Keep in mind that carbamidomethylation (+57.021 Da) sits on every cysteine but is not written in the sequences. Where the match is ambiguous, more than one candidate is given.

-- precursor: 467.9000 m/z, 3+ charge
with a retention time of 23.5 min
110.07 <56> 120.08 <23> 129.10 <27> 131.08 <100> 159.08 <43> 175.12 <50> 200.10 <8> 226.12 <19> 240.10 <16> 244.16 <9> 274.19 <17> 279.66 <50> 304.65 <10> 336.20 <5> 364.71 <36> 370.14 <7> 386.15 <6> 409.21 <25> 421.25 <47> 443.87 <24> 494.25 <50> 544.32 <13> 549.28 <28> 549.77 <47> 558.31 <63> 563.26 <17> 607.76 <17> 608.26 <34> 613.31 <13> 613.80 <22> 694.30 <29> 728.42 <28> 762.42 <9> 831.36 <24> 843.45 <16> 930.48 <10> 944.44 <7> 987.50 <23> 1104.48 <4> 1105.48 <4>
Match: SAQQGSDGLHFVR
Match confidence: near certain, 99%
Mods: none; Matched intensity: 71%; Measured neutral mass: 1400.678 Da; Order taken from the database: S1-A2
Fragment annotation: a2 = 131.08, y4 = 558.31, imm(H) = 110.07, y9²⁺ = 494.25, y4²⁺ = 279.66, y1 = 175.12, y10-NH3²⁺ = 549.77, y3 = 421.25, b2 = 159.08, y6²⁺ = 364.71, y10-H2O²⁺ = 549.28, y6 = 728.42, imm(F) = 120.08, y9 = 987.50, y11-NH3²⁺ = 613.80, y2 = 274.19, y7 = 843.45, y11-H2O²⁺ = 613.31, y8 = 930.48, internal-AQ = 200.10, y5²⁺ = 336.20

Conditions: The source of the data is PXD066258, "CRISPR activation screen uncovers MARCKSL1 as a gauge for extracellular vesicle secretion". The sample was sourced from Homo sapiens. Digestion of the proteins employed trypsin. MS/MS fragmentation: HCD.